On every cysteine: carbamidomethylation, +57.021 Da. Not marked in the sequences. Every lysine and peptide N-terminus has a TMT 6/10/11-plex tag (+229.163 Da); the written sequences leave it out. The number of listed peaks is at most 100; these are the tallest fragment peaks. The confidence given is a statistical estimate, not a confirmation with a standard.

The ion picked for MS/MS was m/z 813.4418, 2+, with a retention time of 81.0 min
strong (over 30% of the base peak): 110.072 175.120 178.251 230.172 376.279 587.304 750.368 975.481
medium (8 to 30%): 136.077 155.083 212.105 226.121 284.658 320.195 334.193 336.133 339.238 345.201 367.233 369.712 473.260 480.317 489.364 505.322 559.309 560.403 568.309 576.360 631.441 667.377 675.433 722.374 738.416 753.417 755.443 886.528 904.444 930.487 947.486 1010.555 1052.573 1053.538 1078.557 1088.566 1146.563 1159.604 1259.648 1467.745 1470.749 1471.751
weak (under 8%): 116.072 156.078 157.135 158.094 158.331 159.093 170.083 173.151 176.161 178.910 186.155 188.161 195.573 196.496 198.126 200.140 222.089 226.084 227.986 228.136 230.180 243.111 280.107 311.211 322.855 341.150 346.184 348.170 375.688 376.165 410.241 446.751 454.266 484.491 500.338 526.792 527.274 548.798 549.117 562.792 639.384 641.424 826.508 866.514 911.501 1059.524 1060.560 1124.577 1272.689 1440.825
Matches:
* HLSEGWNALVDR [confident, 99%]
PTMs: only the fixed ones | Calculated monoisotopic mass: 1624.8524 Da | Precursor error: +10.2 ppm | Intensity explained: 26% | Backbone bonds with an ion: 8 of 11 | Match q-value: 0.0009 | Source protein: Swt1-like HEPN domain-containing protein (Dhaf_0639, B8FV58) | Species: Desulfitobacterium hafniense | Observed mass: 1624.869 Da | Residues whose order the peaks leave open: W6-N7, L9-D11
Assignments:
| m/z | ion |
|---|---|
| 110.072 | immonium H |
| 158.094 | y1-NH3 |
| 159.093 | immonium W |
| 175.120 | y1 |
| 230.172 | cleaved tag |
| 339.238 | a1 |
| 367.233 | b1 |
| 480.317 | b2 |
| 527.274 | b7^2 |
| 562.792 | b8^2 |
| 753.417 | b5 |
| 930.487 | y8 |
| 1053.538 | b7 |
| 1059.524 | y9 |
| 1124.577 | b8 |
| 1146.563 | y10 |
| 1259.648 | y11 |

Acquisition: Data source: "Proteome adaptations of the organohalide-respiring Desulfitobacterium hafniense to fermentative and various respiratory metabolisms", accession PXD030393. The sample originates from Desulfitobacterium hafniense DCB-2. Desulfitobacterium hafniense strain DCB-2 was grown in six conditions (pyruvate fermentation and five respiratory combinations of electron donors: pyruvate, lactate, H2; and acceptors: fumarate, the organohalide 3-chloro-4-hydroxyphenylacetate) to identify proteins linked to each energy metabolism. Triplicate cultures (18 samples) were split over two TMT10plex sets with a pooled bridge channel, each set fractionated into 12 OFF-Gel fractions. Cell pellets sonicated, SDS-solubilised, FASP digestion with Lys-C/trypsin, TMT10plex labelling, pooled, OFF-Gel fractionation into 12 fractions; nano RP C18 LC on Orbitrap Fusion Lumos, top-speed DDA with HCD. Conditions of this sample: strain: DCB-2; material: cells; extract: OFF-Gel peptide fraction; fraction: 05. enzyme=trypsin. Precursors were fragmented using HCD; instrument: Orbitrap Fusion Lumos.